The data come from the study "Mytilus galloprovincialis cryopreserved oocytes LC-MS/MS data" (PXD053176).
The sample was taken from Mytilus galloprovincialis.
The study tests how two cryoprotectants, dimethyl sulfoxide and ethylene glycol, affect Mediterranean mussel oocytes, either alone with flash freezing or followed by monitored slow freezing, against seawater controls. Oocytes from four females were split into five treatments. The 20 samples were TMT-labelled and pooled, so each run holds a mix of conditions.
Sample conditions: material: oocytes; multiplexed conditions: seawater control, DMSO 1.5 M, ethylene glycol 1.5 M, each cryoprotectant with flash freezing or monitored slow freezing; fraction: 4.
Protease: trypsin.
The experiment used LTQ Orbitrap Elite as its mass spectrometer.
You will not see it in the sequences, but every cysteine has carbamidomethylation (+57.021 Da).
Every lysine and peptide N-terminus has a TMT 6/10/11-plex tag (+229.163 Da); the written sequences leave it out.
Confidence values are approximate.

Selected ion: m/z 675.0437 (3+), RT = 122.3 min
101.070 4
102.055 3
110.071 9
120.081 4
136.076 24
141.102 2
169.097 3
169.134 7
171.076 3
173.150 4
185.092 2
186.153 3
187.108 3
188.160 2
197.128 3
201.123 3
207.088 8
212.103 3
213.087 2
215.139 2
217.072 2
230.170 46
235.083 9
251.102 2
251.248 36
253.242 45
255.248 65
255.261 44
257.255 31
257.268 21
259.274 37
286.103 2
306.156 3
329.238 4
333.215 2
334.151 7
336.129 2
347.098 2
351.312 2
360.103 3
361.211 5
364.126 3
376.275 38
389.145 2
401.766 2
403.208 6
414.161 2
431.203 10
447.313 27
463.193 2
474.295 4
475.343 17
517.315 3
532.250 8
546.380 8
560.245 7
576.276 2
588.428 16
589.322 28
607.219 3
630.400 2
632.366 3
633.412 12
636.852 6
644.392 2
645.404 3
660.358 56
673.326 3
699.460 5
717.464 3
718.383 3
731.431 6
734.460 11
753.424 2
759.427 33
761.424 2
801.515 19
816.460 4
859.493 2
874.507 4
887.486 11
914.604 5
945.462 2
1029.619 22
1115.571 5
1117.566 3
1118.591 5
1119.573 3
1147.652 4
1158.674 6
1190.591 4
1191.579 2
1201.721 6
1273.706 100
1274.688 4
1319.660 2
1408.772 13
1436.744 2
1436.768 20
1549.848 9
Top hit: MIDAVQTSDVTSVAK (prob. 0.99)
Elemental formula: C81[13C]8H153N19[15N]2O29S
Bonds covered: 12 of 14
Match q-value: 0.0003
Precursor neutral mass: 2022.109 Da
Peak assignments: immonium Q (101.070), whole tag (230.170), a1 (333.215), b1 (361.211), y1 (376.275), y2 (447.313), b2 (474.295), y3 (546.380), b3 (589.322), a4 (632.366), y4 (633.412), b4 (660.358), a5 (731.431), y5 (734.460), b5 (759.427), a6 (859.493), b6 (887.486), b9 (1190.591)